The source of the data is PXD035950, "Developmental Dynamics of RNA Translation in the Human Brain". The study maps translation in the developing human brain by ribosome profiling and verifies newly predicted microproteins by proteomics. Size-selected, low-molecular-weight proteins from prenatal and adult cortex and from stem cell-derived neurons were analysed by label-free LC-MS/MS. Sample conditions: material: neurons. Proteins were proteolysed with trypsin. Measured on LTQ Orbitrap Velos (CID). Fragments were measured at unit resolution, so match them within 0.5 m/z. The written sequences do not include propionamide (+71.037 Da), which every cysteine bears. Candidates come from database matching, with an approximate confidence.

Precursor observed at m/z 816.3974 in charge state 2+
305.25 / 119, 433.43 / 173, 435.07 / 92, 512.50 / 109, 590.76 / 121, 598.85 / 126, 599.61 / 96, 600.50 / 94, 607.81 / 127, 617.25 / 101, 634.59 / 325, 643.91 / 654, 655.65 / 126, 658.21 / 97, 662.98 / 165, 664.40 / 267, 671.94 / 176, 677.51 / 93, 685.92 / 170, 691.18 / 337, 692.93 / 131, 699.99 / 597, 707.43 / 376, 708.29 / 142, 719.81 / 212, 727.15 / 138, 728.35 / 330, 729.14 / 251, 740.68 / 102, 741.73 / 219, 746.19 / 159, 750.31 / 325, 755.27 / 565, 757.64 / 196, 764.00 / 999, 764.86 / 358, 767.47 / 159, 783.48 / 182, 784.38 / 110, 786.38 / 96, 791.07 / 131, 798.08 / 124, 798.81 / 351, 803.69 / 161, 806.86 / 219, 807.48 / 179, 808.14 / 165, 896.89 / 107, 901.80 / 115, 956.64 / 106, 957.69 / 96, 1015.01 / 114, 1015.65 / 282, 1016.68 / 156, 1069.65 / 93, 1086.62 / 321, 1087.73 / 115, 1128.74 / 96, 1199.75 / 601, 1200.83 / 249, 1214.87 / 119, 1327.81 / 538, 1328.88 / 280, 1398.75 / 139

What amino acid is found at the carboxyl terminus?
Serine, written S.

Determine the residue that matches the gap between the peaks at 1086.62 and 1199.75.
The interval measures 113.13 and matches leucine or isoleucine (L/I), residue mass 113.08.

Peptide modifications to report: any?
No.

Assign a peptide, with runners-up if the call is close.
LSELDDRADALQAGAS (0.99)

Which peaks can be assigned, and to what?
- 764.00: b15(2+)
- 1199.75: b11
- 699.99: b13(2+)
- 1327.81: b12
- 1086.62: b10
- 1015.65: b9
- 1328.88: b12 13C
- 1200.83: b11 13C
- 807.48: precursor-H2O(2+)
- 433.43: y5
- 803.69: y9
- 1016.68: b9 13C
- 1398.75: b13
- 305.25: y4
- 1087.73: b10 13C
- 617.25: y7
- 1069.65: b10-NH3

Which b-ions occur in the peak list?
b9, b10, b11, b12, b13 and b15.